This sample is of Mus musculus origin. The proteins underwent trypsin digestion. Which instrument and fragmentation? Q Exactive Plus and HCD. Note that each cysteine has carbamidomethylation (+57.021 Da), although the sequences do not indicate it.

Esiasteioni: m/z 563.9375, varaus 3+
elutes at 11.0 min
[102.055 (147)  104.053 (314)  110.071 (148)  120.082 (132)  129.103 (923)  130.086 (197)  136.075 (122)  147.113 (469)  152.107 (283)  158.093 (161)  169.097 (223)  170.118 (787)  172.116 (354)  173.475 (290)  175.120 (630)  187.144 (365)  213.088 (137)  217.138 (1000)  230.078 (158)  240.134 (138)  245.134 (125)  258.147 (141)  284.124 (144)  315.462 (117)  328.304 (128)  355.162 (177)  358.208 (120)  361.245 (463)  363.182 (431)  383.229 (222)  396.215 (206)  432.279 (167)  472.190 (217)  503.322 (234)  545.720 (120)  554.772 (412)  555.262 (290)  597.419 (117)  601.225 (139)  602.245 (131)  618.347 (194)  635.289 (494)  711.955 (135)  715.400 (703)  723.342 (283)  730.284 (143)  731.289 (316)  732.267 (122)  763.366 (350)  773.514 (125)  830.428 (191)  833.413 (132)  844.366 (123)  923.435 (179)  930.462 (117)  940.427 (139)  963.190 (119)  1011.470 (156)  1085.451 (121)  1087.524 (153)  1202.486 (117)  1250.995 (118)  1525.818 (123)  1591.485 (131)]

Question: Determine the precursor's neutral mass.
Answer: 1688.791 Da, found by subtracting 1.00728 from the m/z and multiplying the difference by 3.

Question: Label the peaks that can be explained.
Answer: y1 147.113, y2 361.245, y3 432.279, y4 503.322, y5 618.347, y6 715.400, y6 2+ 358.208, y7 830.428, y13 2+ 723.342, b2 245.134, y1-H2O 129.103, y1-NH3 130.086, a2 217.138, int GGD 230.078, int PDA 284.124, int PDAA 355.162, immonium E 102.055, immonium M 104.053

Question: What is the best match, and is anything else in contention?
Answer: MLGGDEEKDPDAAK(hib)K (confidence 0.90)

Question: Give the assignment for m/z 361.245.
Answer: Assignment for m/z 361.245: y2, i.e. the last 2 residues (KK), charge 1+.

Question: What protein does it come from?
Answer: Complexin-1 (Cplx1, P63040), residues 19 to 33.

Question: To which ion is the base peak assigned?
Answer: m/z 217.138 represents a2, namely the first 2 residues (ML), charge 1+, minus CO.